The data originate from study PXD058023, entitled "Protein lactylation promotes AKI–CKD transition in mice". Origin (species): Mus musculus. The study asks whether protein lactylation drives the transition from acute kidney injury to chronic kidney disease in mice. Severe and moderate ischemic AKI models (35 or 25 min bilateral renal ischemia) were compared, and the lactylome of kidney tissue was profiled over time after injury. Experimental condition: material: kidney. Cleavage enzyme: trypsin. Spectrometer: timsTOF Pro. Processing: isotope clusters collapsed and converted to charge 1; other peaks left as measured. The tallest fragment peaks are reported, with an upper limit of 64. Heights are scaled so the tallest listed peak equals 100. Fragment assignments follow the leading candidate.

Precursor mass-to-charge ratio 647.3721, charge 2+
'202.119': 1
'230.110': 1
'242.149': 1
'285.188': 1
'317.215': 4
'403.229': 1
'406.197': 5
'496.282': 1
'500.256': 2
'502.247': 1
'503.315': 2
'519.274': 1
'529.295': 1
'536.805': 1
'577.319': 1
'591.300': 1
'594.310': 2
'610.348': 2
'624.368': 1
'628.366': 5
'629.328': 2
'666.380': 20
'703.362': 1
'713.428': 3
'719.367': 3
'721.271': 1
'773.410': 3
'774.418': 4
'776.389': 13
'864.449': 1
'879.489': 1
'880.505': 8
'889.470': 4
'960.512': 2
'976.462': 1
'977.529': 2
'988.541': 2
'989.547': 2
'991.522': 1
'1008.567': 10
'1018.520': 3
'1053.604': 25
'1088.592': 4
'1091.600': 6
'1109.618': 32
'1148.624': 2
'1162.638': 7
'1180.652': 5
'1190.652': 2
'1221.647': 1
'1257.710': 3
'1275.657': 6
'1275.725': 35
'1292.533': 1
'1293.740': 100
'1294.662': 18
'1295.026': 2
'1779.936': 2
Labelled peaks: y3 +AVK 317.215; y5 +SV 503.315; y6 +Y 666.380; y7 +K[hydroxyisobutyryl] 880.505; y8 +Q 1008.567; y9 +T 1109.618; y10 +A 1180.652; b5 628.366; b8 +YSV 977.529; y8-NH3²⁺ 496.282; y9-H2O 1091.600; y10-H2O 1162.638; b5-H2O 610.348; b6-H2O 773.410; b8-NH3 960.512; p 1293.740
Best match: LATQK[hydroxyisobutyryl]YSVAVK (prob. 0.90)
Chemical formula: C59H100N14O18; Calculated mass: 1292.7340 Da; Precursor error: -3.4 ppm; Explained intensity: 55%; Measured neutral mass: 1292.730 Da; Termini: one end was not made by the enzyme